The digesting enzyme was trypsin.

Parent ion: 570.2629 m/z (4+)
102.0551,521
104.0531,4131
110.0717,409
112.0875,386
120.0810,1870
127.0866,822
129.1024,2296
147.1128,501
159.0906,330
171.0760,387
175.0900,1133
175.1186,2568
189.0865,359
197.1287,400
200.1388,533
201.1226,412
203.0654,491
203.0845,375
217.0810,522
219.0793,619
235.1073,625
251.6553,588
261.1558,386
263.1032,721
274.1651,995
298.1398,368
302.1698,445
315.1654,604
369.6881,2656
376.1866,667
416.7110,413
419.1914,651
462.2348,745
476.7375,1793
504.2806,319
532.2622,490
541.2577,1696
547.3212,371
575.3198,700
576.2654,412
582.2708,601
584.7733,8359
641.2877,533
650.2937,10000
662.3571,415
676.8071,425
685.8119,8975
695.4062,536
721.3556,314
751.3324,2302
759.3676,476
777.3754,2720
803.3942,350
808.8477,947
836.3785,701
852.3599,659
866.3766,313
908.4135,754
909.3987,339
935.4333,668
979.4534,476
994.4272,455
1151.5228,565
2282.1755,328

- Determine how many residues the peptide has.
  Number of residues: 19.

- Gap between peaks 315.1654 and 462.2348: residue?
  Gap of 147.0694 observed, consistent with residue mass 147.0684 for phenylalanine (F).

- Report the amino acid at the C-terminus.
  Arginine, written R.

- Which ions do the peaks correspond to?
  175.1186 y1, 582.2708 y4, 369.6881 y5++, 476.7375 y7++, 541.2577 y8++, 584.7733 y9++, 650.2937 y10++, 685.8119 y11++, 751.3324 y12++, 808.8477 y13++, 852.3599 y14++, 200.1388 b2, 315.1654 b3, 462.2348 b4, 575.3198 b5, 777.3754 b7, 908.4135 b8, 979.4534 b9, 836.3785 y6-NH3, 935.4333 y7-NH3, 1151.5228 y9-NH3, 576.2654 y9-NH3++, 641.2877 y10-H2O++, 676.8071 y11-H2O++, 298.1398 b3-NH3, 759.3676 b7-H2O, 547.3212 a5, 175.0900 internal-MA-CO, 189.0865 internal-SE-CO, 201.1226 internal-LS, 203.0654 internal-SD, 203.0845 internal-MA, 217.0810 internal-SE, 219.0793 internal-MS, 235.1073 internal-DF-CO, 263.1032 internal-DF, 376.1866 internal-DFL, 504.2806 internal-KDFL, 102.0551 immonium E, 104.0531 immonium M, 112.0875 immonium R-NH3, 120.0810 immonium F

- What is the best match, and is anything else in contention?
  AKDFLSDMAMSEVDRFMER, probability 0.98